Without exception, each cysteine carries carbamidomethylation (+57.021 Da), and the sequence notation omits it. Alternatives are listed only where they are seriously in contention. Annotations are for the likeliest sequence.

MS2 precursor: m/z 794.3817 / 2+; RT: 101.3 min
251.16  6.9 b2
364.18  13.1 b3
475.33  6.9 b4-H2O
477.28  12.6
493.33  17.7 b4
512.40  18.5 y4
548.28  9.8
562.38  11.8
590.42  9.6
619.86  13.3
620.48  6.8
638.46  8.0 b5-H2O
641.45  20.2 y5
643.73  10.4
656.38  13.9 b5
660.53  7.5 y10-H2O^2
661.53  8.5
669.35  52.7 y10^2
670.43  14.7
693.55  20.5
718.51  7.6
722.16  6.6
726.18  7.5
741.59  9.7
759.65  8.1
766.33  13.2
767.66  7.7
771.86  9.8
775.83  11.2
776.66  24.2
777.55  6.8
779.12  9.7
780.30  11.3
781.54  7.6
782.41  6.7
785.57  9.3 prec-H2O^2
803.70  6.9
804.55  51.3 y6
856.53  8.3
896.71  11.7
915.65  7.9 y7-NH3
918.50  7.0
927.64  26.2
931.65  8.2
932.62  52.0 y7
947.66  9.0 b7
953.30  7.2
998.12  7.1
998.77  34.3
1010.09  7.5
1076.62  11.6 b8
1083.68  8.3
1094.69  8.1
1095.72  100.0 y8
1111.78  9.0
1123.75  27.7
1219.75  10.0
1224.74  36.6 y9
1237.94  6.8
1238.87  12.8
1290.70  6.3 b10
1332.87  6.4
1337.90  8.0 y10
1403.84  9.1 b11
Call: SYLEYQYEDVLR(+10.01) (prob. 0.99)
Calculated monoisotopic mass: 1586.7492 Da
From protein: Penicillin-binding protein 3 (pbpC, A0A0H3KGQ6)
Position in protein: 274-285
Neutral mass: 1586.749 Da

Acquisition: Taxon: Staphylococcus aureus subsp. aureus str. Newman. The proteins were cleaved with trypsin. Method used for fragmentation: CID. Fragments were measured at unit resolution, so match them within 0.5 m/z.